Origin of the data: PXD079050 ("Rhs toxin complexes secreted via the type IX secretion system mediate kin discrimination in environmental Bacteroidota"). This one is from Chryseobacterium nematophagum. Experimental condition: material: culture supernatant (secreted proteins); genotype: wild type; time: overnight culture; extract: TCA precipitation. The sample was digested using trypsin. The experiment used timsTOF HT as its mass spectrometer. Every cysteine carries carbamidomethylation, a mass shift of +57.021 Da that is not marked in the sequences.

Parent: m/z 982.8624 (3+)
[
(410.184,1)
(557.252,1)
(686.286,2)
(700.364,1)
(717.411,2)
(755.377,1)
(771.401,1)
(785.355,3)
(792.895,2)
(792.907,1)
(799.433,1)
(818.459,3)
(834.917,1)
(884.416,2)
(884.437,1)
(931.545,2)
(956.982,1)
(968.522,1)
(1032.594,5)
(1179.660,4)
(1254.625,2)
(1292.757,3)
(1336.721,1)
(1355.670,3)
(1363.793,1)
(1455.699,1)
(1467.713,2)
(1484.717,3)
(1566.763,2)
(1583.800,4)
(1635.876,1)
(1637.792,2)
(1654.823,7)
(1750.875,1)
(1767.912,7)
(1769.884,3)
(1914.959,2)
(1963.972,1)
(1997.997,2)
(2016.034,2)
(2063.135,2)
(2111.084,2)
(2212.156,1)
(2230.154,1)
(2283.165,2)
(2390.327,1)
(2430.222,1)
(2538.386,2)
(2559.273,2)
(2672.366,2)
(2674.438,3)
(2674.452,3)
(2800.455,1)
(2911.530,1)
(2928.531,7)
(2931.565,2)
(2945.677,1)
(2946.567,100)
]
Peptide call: SGQHFEVVKNQTEVALFTLTAEEIKK (99%)
PTMs: none
Chemical formula: C132H212N34O42
Theoretical neutral mass: 2945.5498 Da
Precursor error: +5.3 ppm
Matched intensity: 83%
Bond coverage: 20 of 25
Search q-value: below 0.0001
Species: Chryseobacterium nematophagum
Fragment annotation: p at 2946.57, b15 at 1654.82, b16 at 1767.91, y9 at 1032.59, y10 at 1179.66, b14 at 1583.80, b13 at 1484.72, y7 at 818.46, b7 at 785.36, b12 at 1355.67, y11 at 1292.76, y23 at 2674.44, b13-NH3 at 1467.71, b8 at 884.42, y18 at 2063.14, b6 at 686.29, b21-H2O at 2283.17, b14-NH3 at 1566.76, b18-H2O at 1998.00, b11 at 1254.63, y8 at 931.55, b17 at 1914.96, b19-H2O at 2111.08, b15-NH3 at 1637.79, y6 at 717.41, b23 at 2559.27, b18 at 2016.03, b24 at 2672.37, b20-H2O at 2212.16, b20 at 2230.15, y21 at 2390.33, b16-NH3 at 1750.88, b22 at 2430.22, y12 at 1363.79, b4 at 410.18, b25 at 2800.46, b5 at 557.25